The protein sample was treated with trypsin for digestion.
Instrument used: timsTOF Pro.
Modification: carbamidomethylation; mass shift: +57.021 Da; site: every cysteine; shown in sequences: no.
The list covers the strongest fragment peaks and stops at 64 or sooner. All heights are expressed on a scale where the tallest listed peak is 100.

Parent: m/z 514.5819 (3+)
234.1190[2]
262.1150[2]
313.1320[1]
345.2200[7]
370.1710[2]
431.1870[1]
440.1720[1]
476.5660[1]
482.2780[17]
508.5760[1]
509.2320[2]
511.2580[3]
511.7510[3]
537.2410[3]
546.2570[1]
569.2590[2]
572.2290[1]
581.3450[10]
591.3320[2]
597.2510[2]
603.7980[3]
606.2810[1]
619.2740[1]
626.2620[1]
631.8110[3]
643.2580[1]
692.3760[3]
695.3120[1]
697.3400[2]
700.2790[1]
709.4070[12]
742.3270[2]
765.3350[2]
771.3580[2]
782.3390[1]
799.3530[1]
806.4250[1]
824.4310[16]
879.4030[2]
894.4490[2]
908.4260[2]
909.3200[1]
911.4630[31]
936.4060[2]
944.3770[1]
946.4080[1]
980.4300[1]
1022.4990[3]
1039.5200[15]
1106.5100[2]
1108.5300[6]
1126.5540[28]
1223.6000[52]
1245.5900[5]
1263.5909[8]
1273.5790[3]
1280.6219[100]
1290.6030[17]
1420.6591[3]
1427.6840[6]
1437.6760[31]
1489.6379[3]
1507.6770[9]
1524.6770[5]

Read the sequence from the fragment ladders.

The neutral mass calculated from the precursor m/z 514.5819 and charge 3+ is 1540.724 Da.

We read the y series from the C-terminus, starting from water plus a proton (19.018):
y? 345.2200: +326.2022 = an unread stretch
y? 482.2780: +137.0580 = H
y? 581.3450: +99.0670 = V
y? 709.4070: +128.0620 = Q
y? 824.4310: +115.0240 = D
y? 911.4630: +87.0320 = S
y? 1039.5200: +128.0570 = Q
y? 1126.5540: +87.0340 = S
y? 1223.6000: +97.0460 = P
y? 1280.6219: +57.0219 = G
y? 1427.6840: +147.0621 = F
Beyond the last y ion, up to the whole peptide (MH+): 114.05 = N

The steps fix NFGPSQSDQVH{326.2022}, where a mass stands for residues that they leave open.

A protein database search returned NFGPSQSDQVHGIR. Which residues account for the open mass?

GIR weighs 326.207, for the gap of 326.2022.
Peptide mass: 1540.738 Da (calculated).

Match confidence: 99%
Peak labels: a2 at 234.1190; b2 at 262.1150; y3 at 345.2200; internal-GPSQ at 370.1710; y13³⁺ at 476.5660; y4 at 482.2780; precursor-H2O³⁺ at 508.5760; y9-H2O²⁺ at 511.2580; y9-NH3²⁺ at 511.7510; y5 at 581.3450; y11-NH3²⁺ at 603.7980; y12-H2O²⁺ at 631.8110; internal-PSQSDQ at 643.2580; y6-NH3 at 692.3760; y6 at 709.4070; y7-H2O at 806.4250; y7 at 824.4310; y8-NH3 at 894.4490; y8 at 911.4630; b9-NH3 at 944.3770; y9-NH3 at 1022.4990; y9 at 1039.5200; y10-H2O at 1108.5300; y10 at 1126.5540; y11 at 1223.6000; y12-NH3 at 1263.5909; y12 at 1280.6219; y13 at 1427.6840